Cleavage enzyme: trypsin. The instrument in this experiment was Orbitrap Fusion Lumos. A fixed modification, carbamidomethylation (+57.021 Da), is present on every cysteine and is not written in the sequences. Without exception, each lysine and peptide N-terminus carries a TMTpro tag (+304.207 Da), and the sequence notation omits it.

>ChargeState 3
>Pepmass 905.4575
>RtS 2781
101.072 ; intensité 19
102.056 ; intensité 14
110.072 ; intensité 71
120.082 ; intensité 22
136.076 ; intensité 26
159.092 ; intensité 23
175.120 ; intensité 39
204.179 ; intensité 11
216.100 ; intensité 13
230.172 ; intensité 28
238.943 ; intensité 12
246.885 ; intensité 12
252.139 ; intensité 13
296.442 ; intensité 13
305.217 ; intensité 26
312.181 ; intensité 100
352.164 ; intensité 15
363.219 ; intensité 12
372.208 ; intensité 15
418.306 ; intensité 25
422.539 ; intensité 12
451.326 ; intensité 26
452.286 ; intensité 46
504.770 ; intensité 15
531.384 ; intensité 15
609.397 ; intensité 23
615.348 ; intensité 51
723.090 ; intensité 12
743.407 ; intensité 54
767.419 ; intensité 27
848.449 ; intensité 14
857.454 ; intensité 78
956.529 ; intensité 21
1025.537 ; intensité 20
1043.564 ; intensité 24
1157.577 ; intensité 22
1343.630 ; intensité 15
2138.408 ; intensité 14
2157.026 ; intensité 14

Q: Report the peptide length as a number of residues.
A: The peptide is 21 residues long.

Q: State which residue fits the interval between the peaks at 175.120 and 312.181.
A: A difference of 137.061 is observed; it matches histidine (H), residue mass 137.059.

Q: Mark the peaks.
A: 175.120 y_1 +R, 312.181 y_2 +H, 767.419 y_6, 1157.577 y_10, 1343.630 y_12 +GE, 452.286 b_1 +F, 615.348 b_2 +Y, 743.407 b_3 +Q, 857.454 b_4 +N, 956.529 b_5 +V, 1043.564 b_6 +S, 1025.537 b_6-H2O, 216.100 int. SQ, 101.072 Q immonium, 102.056 E immonium, 110.072 H immonium, 120.082 F immonium, 136.076 Y immonium, 305.217 cleaved tag

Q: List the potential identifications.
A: FYQNVSISQGEGGFEINLDHR (99%)

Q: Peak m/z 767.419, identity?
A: Assignment for m/z 767.419: y_6, i.e. the last 6 residues (INLDHR), charge 1+.